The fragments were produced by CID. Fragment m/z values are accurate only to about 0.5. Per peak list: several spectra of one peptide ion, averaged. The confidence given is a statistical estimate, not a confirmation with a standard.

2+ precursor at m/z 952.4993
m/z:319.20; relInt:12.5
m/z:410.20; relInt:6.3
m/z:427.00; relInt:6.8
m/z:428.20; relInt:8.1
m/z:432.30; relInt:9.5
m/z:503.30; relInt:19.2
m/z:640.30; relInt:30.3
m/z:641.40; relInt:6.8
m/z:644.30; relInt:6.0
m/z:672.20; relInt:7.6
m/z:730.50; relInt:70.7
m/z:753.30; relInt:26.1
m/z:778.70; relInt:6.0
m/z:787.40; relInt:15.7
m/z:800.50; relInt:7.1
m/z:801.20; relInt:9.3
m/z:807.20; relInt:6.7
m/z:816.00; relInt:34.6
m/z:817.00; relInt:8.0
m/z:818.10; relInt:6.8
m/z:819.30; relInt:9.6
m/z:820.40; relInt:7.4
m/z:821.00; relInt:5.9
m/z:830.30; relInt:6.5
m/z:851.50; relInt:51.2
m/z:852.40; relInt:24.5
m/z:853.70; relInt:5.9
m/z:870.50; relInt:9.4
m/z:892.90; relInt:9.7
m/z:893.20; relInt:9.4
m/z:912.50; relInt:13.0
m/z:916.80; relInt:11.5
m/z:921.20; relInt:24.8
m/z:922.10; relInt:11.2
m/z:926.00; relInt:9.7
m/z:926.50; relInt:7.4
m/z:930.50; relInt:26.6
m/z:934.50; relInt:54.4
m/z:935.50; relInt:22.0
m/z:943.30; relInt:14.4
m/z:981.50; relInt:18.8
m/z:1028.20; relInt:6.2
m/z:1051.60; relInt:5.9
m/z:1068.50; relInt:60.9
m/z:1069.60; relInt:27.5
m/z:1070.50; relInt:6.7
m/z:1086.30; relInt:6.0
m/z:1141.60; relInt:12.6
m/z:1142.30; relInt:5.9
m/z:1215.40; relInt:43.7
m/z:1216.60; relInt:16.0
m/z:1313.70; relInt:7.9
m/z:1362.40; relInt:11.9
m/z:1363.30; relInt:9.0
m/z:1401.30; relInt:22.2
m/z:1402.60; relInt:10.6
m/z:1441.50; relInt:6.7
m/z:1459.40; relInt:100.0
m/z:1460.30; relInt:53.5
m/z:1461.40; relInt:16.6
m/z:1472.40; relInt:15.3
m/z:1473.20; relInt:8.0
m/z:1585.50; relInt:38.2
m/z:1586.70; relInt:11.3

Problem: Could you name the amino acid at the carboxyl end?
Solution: Lysine (K).

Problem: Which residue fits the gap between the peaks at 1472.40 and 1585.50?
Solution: A gap of 113.10 fits leucine or isoleucine (L/I), residue mass 113.08.

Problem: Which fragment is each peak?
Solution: 319.20 y3; 427.00 b5-H2O; 428.20 b5-NH3; 432.30 y4; 503.30 y5; 640.30 y6; 641.40 y6 isotope; 672.20 b7-NH3; 730.50 y13++; 753.30 y7; 787.40 y14++; 816.00 y15++; 819.30 b8-NH3; 851.50 y16++; 892.90 y17-H2O++; 943.30 parent-H2O++; 981.50 y9; 1051.60 y10-NH3; 1068.50 y10; 1069.60 y10 isotope; 1215.40 y11; 1216.60 y11 isotope; 1362.40 y12; 1363.30 y12 isotope; 1401.30 b13; 1441.50 y13-H2O; 1459.40 y13; 1460.30 y13 isotope; 1472.40 b14; 1585.50 b15; 1586.70 b15 isotope

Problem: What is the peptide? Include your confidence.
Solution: TTAGNPFFSEVLHAITAK (0.99)

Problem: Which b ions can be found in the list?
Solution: b13, b14 and b15.

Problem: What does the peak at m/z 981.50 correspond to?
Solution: The peak at m/z 981.50 is the ion y9, which here means the last 9 residues (EVLHAITAK), charge 1+.